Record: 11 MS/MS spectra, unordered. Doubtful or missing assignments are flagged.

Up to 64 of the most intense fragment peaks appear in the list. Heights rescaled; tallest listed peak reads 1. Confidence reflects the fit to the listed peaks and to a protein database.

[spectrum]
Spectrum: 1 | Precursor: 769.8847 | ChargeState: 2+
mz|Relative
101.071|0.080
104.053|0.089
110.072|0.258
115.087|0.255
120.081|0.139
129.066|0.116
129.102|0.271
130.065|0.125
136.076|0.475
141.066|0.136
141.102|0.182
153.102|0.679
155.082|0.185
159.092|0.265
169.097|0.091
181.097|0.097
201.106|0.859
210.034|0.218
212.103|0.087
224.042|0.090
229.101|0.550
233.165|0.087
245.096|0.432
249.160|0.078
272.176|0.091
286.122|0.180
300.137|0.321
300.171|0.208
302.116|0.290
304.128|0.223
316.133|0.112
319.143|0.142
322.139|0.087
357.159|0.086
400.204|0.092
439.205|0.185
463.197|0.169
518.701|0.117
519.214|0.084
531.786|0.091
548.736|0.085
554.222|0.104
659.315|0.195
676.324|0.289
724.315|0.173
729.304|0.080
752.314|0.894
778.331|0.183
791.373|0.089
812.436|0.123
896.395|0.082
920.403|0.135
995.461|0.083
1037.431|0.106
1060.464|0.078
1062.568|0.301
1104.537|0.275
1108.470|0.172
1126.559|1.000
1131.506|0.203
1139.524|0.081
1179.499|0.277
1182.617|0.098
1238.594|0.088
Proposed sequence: none found
Precursor neutral mass: 1537.755 Da

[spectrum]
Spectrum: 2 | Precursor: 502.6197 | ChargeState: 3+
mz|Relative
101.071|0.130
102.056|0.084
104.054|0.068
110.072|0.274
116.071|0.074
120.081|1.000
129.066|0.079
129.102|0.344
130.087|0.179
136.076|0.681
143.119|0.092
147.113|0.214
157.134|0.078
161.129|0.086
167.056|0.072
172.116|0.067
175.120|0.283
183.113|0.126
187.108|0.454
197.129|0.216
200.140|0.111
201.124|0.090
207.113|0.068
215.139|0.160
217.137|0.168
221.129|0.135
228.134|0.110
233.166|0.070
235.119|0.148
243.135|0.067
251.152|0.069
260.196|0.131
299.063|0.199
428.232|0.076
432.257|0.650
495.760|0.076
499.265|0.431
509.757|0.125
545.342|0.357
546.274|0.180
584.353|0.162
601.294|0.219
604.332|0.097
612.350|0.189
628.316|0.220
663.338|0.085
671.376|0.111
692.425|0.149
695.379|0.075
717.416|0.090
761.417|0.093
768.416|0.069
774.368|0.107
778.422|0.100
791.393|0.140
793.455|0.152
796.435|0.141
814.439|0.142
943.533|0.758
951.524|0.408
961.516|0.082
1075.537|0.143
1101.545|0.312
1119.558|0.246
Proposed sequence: RE[Methyl]AGAITTFIGTVR, 50%; R[Methyl]EAGAITTFIGTVR, 40%
The site of the modification is ambiguous.
Precursor neutral mass: 1504.837 Da
Labelled peaks (first sequence): imm F (120.08), y4 (432.26), b5 (499.27), y5 (545.34), y1 (175.12), b6 (612.35), a6 (584.35), y7 (793.46), b8 (814.44), b8-18 (796.44), b9 (961.52), b4 (428.23), b7-18 (695.38)

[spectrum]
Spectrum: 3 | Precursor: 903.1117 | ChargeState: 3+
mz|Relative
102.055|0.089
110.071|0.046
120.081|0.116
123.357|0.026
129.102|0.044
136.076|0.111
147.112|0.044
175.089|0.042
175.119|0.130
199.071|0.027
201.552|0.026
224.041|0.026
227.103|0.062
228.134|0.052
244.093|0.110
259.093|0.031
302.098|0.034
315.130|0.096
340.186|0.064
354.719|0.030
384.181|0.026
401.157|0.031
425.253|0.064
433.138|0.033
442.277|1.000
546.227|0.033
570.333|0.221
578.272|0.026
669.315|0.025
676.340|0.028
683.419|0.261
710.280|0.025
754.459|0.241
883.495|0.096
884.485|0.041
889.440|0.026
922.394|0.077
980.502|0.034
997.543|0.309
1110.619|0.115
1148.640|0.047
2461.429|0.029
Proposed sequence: MAN[Deamidated]DIYNVGSTTSELINEALQPGLR, 85%
Matched intensity: 79% | Precursor neutral mass: 2706.313 Da | Order taken from the database: M1-D4, Y6-V8, G9-L15, P22-L24
Labelled peaks: y4 (442.28), y9 (997.54), y6 (683.42), y7 (754.46), y5 (570.33), y1 (175.12), y10 (1110.62), imm Y (136.08), internal-NE (244.09), internal-NEA (315.13), y8 (883.50), imm E (102.06), b8 (922.39), y4-17 (425.25), internal-IN (228.13), a2 (175.09), y9-17 (980.50), internal-AN[Deamidated]D (302.10), b5 (546.23), b4 (433.14)

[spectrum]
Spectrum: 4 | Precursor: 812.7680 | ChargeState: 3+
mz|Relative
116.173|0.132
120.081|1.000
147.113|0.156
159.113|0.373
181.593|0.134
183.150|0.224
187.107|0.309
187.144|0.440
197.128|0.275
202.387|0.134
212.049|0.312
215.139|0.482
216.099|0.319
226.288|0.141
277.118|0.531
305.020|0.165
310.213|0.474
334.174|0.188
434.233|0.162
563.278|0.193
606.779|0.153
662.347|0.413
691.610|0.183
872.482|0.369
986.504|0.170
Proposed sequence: ITLANNPSHLEFINPIVEGSTR[Methyl], 25%; ITLANNPSHLEFINPIVE[Methyl]GSTR, 15%
The site of the modification is ambiguous.
Precursor neutral mass: 2435.282 Da
Labelled peaks (first sequence): imm F (120.08), internal-EF (277.12), b2 (215.14), b3-18 (310.21), a2 (187.14), y6 (662.35), y8 (872.48), b2-18 (197.13), y5 (563.28), y4 (434.23)

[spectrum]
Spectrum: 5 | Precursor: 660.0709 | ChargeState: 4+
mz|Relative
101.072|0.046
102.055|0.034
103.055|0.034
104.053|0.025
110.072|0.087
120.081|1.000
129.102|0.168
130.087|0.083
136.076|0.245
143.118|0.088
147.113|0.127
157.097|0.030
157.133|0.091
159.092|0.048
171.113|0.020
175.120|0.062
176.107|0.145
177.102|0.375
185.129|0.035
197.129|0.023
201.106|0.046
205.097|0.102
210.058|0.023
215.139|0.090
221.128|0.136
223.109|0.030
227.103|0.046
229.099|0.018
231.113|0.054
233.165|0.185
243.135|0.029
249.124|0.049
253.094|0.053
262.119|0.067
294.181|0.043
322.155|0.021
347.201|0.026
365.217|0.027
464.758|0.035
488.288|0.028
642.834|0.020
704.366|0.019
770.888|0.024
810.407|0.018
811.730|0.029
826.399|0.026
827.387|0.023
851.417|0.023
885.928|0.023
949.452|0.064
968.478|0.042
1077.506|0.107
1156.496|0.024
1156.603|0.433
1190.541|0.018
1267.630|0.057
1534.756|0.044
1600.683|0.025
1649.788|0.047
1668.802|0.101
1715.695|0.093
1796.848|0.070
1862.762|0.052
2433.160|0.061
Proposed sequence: GFGILN[Deamidated]HTFDSYQPMQAGQVGGRR, 95%
Matched intensity: 69% | Precursor neutral mass: 2636.254 Da | Order taken from the database: G1-F2, N6-H7, P14-M15, Q16-G21, G22-R23
Labelled peaks: imm F (120.08), y11 (1156.60), a2 (177.10), imm Y (136.08), internal-VG-28 (129.10), internal-TF-28 (221.13), b2 (205.10), internal-GI-28 (143.12), imm H (110.07), y3(3+) (130.09), y16 (1796.85), b3 (262.12), y17(2+) (949.45), y1 (175.12), y22 (2433.16), y12-17 (1267.63), internal-TF-18 (231.11), internal-N[Deamidated]H (253.09), internal-TF (249.12), y15 (1649.79), imm Q (101.07), internal-PM-28 (201.11), y14 (1534.76), y9(2+) (464.76), internal-VG (157.10), y22(3+) (811.73), b5 (488.29), imm M (104.05), internal-GI (171.11), y12(2+) (642.83), internal-PM (229.10), b11 (1190.54)

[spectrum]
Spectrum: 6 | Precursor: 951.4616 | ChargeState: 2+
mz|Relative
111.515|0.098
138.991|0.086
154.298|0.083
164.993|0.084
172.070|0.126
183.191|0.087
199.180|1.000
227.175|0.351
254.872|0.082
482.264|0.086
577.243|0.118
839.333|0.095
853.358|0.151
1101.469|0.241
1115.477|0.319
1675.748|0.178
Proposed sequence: unassigned
Precursor neutral mass: 1900.909 Da

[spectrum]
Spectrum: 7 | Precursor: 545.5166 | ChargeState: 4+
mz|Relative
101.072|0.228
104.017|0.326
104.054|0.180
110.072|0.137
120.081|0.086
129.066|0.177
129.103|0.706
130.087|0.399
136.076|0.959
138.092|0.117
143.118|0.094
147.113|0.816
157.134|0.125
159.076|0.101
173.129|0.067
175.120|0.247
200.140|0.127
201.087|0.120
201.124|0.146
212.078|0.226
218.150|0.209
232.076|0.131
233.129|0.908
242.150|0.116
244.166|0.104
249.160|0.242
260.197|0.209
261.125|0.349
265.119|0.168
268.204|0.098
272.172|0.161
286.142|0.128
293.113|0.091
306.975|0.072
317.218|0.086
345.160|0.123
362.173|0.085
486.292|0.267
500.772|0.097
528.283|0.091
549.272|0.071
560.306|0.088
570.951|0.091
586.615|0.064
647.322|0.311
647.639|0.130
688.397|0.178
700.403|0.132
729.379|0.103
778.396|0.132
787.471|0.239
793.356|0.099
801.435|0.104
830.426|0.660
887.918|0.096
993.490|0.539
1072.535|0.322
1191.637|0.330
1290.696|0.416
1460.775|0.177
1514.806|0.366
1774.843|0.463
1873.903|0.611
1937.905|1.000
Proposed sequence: GAIYEGRPN[Deamidated]GM[Oxidation]NDVKNEVAK, 80%; GAIYEGRPNGM[Oxidation]N[Deamidated]DVKNEVAK, 10%
The site of the modification is ambiguous.
Precursor neutral mass: 2178.037 Da
Labelled peaks (first sequence): y17 (1937.91), imm Y (136.08), y1 (147.11), y1-18 (129.10), y17-64 (1873.90), y16 (1774.84), y1-17 (130.09), y7 (787.47), a2 (101.07), y2 (218.15), imm M (104.05), y6 (688.40), b2 (129.07), y2-17 (201.12), y2-18 (200.14), b3 (242.15), y16(2+) (887.92), y5 (560.31), y3 (317.22), y15(3+) (549.27)

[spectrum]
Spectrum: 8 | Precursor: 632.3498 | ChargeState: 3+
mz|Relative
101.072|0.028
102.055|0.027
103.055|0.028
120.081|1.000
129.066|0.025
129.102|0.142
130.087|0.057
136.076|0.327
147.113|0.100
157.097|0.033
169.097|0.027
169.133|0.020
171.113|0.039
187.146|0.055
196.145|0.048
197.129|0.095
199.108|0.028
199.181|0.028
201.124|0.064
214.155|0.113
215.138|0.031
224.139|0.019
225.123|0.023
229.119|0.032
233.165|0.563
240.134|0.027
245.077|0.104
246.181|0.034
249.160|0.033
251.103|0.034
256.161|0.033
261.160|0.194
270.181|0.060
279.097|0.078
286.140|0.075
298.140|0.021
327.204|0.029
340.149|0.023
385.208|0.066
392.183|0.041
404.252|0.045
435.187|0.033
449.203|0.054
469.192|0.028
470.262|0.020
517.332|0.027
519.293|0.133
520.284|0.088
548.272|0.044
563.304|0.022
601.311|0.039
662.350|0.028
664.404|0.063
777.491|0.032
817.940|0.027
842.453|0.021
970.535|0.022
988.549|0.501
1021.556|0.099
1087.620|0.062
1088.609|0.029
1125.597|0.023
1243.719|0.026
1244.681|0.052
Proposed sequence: FLYDIGVVPTKE[Methyl]PFQK, 40%
Precursor neutral mass: 1894.028 Da
Labelled peaks: imm F (120.08), a2 (233.17), y8 (988.55), imm Y (136.08), b2 (261.16), y1-18 (129.10), y4 (519.29), y1 (147.11), internal-VP (197.13), internal-YD (279.10), internal-DIG (286.14), internal-DIGV (385.21), internal-DI-28 (201.12), y9 (1087.62), internal-IGV (270.18), y1-17 (130.09), internal-YDIG (449.20), internal-LYD (392.18), internal-IG (171.11), internal-YD-28 (251.10), internal-GV (157.10), internal-DI (229.12), internal-PTK (327.20), imm Q (101.07), y5 (662.35), internal-PT (199.11), y14(2+) (817.94), y11 (1243.72), y8-18 (970.54), internal-PTKE[Methyl] (470.26), internal-VP-28 (169.13)

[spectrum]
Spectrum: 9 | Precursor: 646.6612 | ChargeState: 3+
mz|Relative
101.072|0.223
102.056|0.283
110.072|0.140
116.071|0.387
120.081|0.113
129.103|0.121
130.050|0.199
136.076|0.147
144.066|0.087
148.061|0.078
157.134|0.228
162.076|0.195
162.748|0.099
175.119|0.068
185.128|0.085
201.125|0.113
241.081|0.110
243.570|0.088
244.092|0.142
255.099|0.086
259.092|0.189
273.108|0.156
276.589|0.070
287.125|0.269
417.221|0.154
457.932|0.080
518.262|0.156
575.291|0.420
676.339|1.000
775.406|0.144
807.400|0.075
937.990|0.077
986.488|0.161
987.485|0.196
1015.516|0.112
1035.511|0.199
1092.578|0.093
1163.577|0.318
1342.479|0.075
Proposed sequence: LAGE[Methyl]HGIDLDQVTGTGAGGR, 25%; LAGEHGID[Methyl]LDQVTGTGAGGR, 15%
The site of the modification is ambiguous.
Precursor neutral mass: 1936.962 Da
Labelled peaks (first sequence): y8 (676.34), y7 (575.29), b11 (1163.58), a2 (157.13), imm Q (101.07), b10 (1035.51), y5 (417.22), y9 (775.41), internal-DQ (244.09), imm H (110.07), internal-VT (201.13), b2 (185.13), b8 (807.40), y1 (175.12)

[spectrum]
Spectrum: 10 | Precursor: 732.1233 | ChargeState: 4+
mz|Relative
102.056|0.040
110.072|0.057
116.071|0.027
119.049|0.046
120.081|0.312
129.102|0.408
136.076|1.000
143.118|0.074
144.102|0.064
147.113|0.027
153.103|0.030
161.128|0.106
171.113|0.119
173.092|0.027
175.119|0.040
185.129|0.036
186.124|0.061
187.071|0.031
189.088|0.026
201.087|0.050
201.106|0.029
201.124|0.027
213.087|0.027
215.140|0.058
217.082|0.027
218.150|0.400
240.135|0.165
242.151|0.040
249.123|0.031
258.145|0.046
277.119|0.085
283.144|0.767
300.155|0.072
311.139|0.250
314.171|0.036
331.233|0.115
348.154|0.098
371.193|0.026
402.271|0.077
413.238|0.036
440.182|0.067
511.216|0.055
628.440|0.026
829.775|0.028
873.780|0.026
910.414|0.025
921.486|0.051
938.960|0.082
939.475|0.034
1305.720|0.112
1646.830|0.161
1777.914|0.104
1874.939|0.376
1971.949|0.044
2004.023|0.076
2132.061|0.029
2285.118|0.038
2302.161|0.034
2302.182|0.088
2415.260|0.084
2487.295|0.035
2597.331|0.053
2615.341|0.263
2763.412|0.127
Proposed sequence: no peptide assigned
Precursor neutral mass: 2924.464 Da

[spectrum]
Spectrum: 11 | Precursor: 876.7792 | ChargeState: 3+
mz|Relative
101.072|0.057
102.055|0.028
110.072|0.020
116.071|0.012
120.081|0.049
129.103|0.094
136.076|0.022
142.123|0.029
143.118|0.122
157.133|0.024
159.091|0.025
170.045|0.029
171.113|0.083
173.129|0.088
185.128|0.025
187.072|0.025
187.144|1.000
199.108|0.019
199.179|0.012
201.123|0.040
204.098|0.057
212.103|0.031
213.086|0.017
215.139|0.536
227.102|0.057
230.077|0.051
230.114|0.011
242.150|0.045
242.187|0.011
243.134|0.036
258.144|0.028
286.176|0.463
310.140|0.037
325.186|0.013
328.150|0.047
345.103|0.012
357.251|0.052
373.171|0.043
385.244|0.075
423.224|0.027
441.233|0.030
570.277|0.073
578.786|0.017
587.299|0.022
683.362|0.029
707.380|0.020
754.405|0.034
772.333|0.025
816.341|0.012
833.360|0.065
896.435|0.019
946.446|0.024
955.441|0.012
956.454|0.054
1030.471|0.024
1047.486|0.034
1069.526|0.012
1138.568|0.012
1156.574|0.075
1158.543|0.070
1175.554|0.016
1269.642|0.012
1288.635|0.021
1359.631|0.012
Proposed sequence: TIAVSDPETIELAIQTLKE[Methyl]ENDNA, 35%; TIAVSDPETIELAIQTLKEE[Methyl]NDNA, 35%; TIAVSDPETIELAIQTLKEEND[Methyl]NA, 20%
The site of the modification is ambiguous.
Precursor neutral mass: 2627.316 Da
Labelled peaks (first sequence): a2 (187.14), b2 (215.14), b3 (286.18), internal-AV-28 (143.12), internal-AV (171.11), b4 (385.24), b11 (1156.57), internal-PETIE (570.28), y10-17 (1158.54), y7 (833.36), imm Q (101.07), y2 (204.10), internal-PE (227.10), a4 (357.25), internal-ND (230.08), internal-PET (328.15), internal-IQ (242.15), internal-AVSD (373.17), internal-PET-18 (310.14), internal-IE (243.13), y9 (1047.49), internal-QT-18 (212.10), internal-PETI (441.23), internal-PETIEL (683.36), internal-AVS (258.14), imm E (102.06), y2-17 (187.07), internal-IA (185.13), y9-17 (1030.47), y8 (946.45), internal-IA-28 (157.13), b6 (587.30), y11 (1288.64), internal-PE-28 (199.11), b9-18 (896.44), internal-DP (213.09), y10 (1175.55), b12 (1269.64), y7-17 (816.34), b11-18 (1138.57), internal-QT (230.11), internal-LK (242.19)

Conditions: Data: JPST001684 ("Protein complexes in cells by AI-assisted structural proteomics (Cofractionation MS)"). The sample is from Bacillus subtilis subsp. subtilis str. 168. Enzymatic digestion was performed using trypsin. For these measurements the instrument was Q Exactive.